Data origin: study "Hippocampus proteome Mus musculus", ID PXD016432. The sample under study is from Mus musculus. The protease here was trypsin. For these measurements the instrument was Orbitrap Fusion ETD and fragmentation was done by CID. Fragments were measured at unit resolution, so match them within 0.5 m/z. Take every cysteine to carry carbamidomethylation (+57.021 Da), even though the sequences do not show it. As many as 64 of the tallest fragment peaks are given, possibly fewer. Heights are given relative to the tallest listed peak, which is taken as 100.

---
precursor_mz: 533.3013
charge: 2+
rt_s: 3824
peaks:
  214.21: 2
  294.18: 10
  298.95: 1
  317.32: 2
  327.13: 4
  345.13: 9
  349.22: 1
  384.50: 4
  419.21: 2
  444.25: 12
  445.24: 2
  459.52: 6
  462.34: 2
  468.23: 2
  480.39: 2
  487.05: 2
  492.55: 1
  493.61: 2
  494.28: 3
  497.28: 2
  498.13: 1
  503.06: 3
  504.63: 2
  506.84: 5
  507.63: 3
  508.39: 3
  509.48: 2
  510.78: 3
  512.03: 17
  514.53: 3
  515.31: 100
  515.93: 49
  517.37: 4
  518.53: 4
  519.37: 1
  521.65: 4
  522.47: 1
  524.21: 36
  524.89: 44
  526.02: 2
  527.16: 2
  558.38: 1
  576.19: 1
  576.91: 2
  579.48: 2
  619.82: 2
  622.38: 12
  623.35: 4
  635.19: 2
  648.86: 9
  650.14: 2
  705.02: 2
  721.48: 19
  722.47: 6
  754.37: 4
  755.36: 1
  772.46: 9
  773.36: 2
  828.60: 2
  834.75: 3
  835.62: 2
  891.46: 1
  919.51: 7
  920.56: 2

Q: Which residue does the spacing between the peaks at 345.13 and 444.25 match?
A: For a gap of 99.12, the match is valine (V), with residue mass 99.07.

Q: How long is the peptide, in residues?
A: 9 residues.

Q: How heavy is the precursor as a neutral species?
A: Subtract 1.00728 from the m/z and multiply the result by 2: 1064.588 Da.

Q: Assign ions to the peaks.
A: 524.21 p-H2O^2; 721.48 y6; 444.25 b4; 622.38 y5; 294.18 y2; 345.13 b3; 772.46 b7; 919.51 b8; 722.47 y6+i; 327.13 b3-H2O; 754.37 b7-H2O; 623.35 y5+i; 508.39 y4; 445.24 b4+i; 773.36 b7+i; 920.56 b8+i

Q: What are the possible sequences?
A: (carb)-STLVNTLFK
Conf.: 90%

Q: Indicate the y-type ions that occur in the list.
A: y2, y4, y5 and y6.

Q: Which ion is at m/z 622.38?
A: At m/z 622.38 the ion is y5, which denotes the last 5 residues (NTLFK), charge 1+.